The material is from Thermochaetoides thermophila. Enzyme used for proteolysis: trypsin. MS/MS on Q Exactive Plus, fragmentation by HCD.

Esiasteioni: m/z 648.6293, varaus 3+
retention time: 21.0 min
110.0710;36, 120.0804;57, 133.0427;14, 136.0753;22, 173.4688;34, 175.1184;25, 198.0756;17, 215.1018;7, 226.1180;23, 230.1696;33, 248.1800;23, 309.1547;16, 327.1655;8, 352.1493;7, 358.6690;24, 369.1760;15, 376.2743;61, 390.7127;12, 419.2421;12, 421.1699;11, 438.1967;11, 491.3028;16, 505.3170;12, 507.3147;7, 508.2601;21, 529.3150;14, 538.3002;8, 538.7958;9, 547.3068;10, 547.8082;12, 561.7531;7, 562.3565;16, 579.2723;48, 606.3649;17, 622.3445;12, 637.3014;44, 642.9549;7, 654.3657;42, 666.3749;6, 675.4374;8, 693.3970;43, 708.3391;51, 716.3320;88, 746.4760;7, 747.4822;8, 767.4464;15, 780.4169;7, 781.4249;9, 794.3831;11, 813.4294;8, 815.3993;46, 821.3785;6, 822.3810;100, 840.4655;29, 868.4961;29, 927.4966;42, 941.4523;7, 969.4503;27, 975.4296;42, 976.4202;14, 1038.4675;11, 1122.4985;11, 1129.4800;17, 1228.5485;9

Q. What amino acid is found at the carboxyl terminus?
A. Residue: arginine (R).

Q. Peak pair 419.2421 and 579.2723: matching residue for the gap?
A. Difference 160.0302, in line with cysteine (C) with carbamidomethylation (residue mass 160.0306).

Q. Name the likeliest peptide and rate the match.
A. (tmt)-YDEANFC(cam)VHC(cam)MIR (0.99)

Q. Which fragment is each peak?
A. H immonium at 110.0710; F immonium at 120.0804; C(cam) immonium at 133.0427; Y immonium at 136.0753; y1 at 175.1184; cleaved tag at 230.1696; y5^2+ at 358.6690; y3 at 419.2421; b2 at 508.2601; y8^2+ at 561.7531; y4 at 579.2723; b3 at 637.3014; parent-17^3+ at 642.9549; b4 at 708.3391; y5 at 716.3320; a5 at 794.3831; y6 at 815.3993; b5 at 822.3810; a6 at 941.4523; b6 at 969.4503; y7 at 975.4296; y8 at 1122.4985; b7 at 1129.4800; b8 at 1228.5485

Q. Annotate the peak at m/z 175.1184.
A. The identity of the m/z 175.1184 peak is y1: the last residue (R), charge 1+.

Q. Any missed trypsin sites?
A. Zero.